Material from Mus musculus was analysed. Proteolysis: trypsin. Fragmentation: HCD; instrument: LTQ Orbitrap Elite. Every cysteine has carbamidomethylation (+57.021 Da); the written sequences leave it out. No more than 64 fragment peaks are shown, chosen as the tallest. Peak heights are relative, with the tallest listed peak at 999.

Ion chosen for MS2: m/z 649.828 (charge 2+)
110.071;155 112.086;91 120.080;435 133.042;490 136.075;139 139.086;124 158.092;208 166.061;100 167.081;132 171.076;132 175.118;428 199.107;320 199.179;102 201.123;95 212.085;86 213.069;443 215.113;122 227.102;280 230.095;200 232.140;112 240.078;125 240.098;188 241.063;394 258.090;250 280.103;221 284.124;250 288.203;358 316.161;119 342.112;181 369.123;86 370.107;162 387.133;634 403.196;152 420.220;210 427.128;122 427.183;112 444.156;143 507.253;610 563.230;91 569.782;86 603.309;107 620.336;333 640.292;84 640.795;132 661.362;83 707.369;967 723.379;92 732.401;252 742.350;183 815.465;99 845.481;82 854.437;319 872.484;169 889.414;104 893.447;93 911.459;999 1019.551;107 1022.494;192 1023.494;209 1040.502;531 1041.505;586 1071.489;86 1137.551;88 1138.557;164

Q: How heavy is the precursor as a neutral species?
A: Applying (m/z − 1.00728) × 2 yields 1297.641 Da.

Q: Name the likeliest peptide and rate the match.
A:
  [Formyl]-HNFGPITTDIR 90%

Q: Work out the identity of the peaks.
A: 175.118: y1; 288.203: y2; 815.465: y7; 872.484: y8; 1019.551: y9; 166.061: b1; 280.103: b2; 158.092: y1-NH3; 563.230: b5-H2O; 110.071: H immonium; 112.086: R-NH3 immonium; 120.080: F immonium

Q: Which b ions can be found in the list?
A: b1 and b2.

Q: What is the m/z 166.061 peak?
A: m/z 166.061 is identified as b1, representing the first residue (H), charge 1+.

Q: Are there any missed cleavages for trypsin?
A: No site was missed.